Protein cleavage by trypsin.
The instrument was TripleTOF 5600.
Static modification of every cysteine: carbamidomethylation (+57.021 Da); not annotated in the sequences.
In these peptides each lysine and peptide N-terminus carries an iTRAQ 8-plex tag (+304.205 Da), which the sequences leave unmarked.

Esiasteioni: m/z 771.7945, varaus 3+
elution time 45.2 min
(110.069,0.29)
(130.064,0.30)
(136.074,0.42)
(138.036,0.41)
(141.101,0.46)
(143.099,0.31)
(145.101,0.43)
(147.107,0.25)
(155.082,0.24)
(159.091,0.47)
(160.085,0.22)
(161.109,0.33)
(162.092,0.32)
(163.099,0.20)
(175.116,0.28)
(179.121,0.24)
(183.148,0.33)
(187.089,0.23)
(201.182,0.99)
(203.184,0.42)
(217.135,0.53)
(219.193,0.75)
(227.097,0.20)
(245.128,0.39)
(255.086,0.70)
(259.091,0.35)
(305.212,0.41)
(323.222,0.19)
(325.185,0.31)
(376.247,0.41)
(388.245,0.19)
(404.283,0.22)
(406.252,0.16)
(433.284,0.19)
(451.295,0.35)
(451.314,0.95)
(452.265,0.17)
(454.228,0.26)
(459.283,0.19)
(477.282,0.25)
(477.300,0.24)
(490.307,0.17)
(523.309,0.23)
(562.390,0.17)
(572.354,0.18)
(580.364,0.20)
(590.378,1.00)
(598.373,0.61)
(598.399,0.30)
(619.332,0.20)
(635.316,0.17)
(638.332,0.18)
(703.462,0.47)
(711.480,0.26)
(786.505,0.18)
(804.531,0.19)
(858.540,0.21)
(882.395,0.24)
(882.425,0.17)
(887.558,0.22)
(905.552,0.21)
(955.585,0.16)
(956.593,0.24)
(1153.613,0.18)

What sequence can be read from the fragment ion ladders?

The precursor ion at m/z 771.7945 carries charge 3+, so its neutral mass is 2312.362 Da.

y ions in order from the C-terminus, measured from water plus a proton (19.018):
y1 451.314: +432.296 = K(+304.21)
y2 598.373: +147.059 = F
y4 858.540: +260.167 = possibly F + L/I
y5 955.585: +97.045 = P
Subtracting the last y ion from MH+: 1357.78 = residues not identified by this step

In the b series, reading runs from the N-terminus and begins at a proton (1.007):
b1 376.247: +375.240 = A with the terminal +304.21
b2 477.300: +101.053 = T
b3 590.378: +113.078 = L/I
b4 703.462: +113.084 = L/I
b6 905.552: +202.090 = possibly A + M, or T + T

Joining the ladders at b 905.552 and y 955.585: 453.24 = residues not identified by this step

That gives ATLL[202.090][453.24]P[260.167]FK; these steps do not settle the rest. L stands for leucine or isoleucine, which have the same mass.

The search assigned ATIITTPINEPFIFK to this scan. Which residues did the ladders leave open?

TT accounts for the 202.090 gap (calc. 202.095).
PINE accounts for the 453.24 gap (calc. 453.222).
FI accounts for the 260.167 gap (calc. 260.152).
The whole peptide comes to 2312.361 Da, against 2312.362 measured.

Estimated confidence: secure
Peak annotations: 305.212 is tag ion, 325.185 is int. PIN, 376.247 is b1, 451.314 is y1, 454.228 is int. PINE, 459.283 is b2-H2O, 477.300 is b2, 562.390 is a3, 590.378 is b3, 598.373 is y2, 703.462 is b4, 711.480 is y3, 786.505 is b5-H2O, 858.540 is y4, 887.558 is b6-H2O, 905.552 is b6, 955.585 is y5